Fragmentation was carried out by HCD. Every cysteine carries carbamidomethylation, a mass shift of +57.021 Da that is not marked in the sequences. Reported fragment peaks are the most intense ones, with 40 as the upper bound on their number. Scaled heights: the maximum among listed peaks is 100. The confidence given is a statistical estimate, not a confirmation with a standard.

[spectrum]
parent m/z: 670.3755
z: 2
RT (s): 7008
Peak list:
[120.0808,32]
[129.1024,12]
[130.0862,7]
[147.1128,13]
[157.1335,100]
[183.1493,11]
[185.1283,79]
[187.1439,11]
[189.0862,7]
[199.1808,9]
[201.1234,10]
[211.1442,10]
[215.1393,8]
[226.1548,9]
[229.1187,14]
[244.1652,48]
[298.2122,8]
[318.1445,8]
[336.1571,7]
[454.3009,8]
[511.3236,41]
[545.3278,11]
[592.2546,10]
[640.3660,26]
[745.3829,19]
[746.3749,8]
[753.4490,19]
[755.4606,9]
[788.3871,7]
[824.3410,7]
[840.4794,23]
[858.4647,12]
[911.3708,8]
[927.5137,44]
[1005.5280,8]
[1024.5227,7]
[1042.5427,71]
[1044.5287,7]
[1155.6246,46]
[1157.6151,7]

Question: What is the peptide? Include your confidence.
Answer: ALLDSSLEGPLPK
Reliability: high, 99%

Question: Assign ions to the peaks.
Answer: 129.10 (y1-H2O) | 130.09 (y1-NH3) | 147.11 (y1) | 157.13 (a2) | 183.15 (int(PL-CO)) | 185.13 (b2) | 201.12 (int(SL)) | 211.14 (int(PL)) | 226.15 (y2-H2O) | 229.12 (int(LD)) | 244.17 (y2) | 298.21 (b3) | 454.30 (y4) | 511.32 (y5) | 640.37 (y6) | 753.45 (y7) | 840.48 (y8) | 927.51 (y9) | 1024.52 (y10-H2O) | 1042.54 (y10) | 1155.62 (y11)

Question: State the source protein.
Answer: Symplekin (SYMPK, Q92797), residues 1217 to 1229.

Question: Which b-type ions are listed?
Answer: b2 and b3.

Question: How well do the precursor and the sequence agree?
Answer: The theoretical value, m/z 670.3770, yields a relative error of -2.3 ppm.